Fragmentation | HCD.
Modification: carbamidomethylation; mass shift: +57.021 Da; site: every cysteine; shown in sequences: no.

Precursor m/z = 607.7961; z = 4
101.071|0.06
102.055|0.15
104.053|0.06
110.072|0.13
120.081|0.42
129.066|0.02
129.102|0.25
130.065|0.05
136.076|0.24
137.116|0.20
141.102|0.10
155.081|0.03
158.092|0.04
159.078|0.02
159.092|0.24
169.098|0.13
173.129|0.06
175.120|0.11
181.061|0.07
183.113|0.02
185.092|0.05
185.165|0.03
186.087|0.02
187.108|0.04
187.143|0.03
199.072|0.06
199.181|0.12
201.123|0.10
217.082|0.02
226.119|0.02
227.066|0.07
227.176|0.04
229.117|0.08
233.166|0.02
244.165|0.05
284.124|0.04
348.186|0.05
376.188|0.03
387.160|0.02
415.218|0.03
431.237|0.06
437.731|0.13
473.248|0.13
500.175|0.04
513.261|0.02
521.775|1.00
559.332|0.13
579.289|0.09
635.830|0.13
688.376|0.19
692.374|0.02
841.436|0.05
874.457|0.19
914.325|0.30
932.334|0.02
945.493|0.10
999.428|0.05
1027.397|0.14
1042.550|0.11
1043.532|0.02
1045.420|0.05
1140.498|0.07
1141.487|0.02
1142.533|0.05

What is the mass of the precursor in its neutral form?
Neutral mass: 2427.155 Da; formula: (m/z − 1.00728) × 4.

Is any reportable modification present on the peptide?
No, there is none to report.

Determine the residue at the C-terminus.
R, arginine.

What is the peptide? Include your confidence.
EDDWDRDLLLDPAWEKQQR
Posterior probability: 99%

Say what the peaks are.
| m/z | ion |
|---|---|
| 521.775 | y8++ |
| 914.325 | b7-H2O |
| 159.092 | imm(W) |
| 688.376 | y5 |
| 874.457 | y6 |
| 102.055 | a1 |
| 635.830 | y10++ |
| 437.731 | y6++ |
| 559.332 | y4 |
| 473.248 | y7++ |
| 169.098 | int PA |
| 199.181 | int LL-CO |
| 1042.550 | y8 |
| 175.120 | y1 |
| 201.123 | int DL-CO |
| 141.102 | int PA-CO |
| 945.493 | y7 |
| 579.289 | y9++ |
| 229.117 | int DL |
| 1140.498 | b9-H2O |
| 227.066 | b2-H2O |
| 101.071 | imm(Q) |
| 431.237 | y3 |
| 1045.420 | b8 |
| 348.186 | y8+++ |
| 227.176 | int LL |
| 158.092 | y1-NH3 |
| 284.124 | int DPA |
| 513.261 | y8-NH3++ |
| 387.160 | int DRD |
| 1141.487 | b9-NH3 |
| 932.334 | b7 |
| 217.082 | a2 |
| 692.374 | y11++ |

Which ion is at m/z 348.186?
m/z 348.186 is identified as y8+++, representing the last 8 residues (PAWEKQQR), charge 3+.

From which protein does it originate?
Alpha-actinin-4 (ACTN4, O43707), residues 35 to 53.